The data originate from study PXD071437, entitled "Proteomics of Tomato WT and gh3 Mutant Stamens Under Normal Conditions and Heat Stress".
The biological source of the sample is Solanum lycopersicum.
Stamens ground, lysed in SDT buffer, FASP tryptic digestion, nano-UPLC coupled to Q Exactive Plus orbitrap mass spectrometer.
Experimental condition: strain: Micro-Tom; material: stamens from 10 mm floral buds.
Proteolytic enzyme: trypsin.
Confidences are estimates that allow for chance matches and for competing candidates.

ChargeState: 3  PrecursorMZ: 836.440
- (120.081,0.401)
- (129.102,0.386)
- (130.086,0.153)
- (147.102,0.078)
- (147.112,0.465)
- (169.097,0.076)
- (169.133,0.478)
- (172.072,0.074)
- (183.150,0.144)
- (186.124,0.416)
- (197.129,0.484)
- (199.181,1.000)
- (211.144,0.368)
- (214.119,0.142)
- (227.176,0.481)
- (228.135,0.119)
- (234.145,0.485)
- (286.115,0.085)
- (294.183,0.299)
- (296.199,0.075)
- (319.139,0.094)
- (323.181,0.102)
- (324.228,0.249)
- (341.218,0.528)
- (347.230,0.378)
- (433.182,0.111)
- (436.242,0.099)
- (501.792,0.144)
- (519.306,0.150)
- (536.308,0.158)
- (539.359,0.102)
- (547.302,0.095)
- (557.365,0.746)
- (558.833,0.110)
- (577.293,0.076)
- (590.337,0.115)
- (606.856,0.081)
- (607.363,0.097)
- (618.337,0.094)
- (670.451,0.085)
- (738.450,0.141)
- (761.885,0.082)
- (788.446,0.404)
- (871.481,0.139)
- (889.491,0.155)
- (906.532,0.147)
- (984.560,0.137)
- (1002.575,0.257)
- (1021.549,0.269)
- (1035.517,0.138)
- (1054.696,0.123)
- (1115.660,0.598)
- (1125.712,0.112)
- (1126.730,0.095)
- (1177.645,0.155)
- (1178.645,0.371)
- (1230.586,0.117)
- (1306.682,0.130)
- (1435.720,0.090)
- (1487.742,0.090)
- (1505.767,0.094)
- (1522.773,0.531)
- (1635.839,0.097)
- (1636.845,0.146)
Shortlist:
* LLNVNGNFISEEGVDELKEIFK, probability 0.99
Modified residues: none | Matched intensity: 41% | Bonds covered: 12 of 21 | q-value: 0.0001 | From protein: WPP domain-containing protein (LOC101248044, A0A3Q7EHM0) | Species: Solanum lycopersicum | Stretches of unproven order: V4-F8, G13-V14, E16-K18, E19-I20
Ions assigned:
120.08 immonium F
129.10 y1-18
130.09 y1-17
147.11 y1
199.18 a2
227.18 b2
286.12 internal NGN
294.18 y2
319.14 internal GNF
341.22 b3
433.18 internal NGNF
536.31 y4
761.89 y13^2
889.49 y7-17
906.53 y7
1021.55 y8
1177.65 y10
1306.68 y11
1435.72 y12
1522.77 y13
1635.84 y14
1636.85 y14 M+1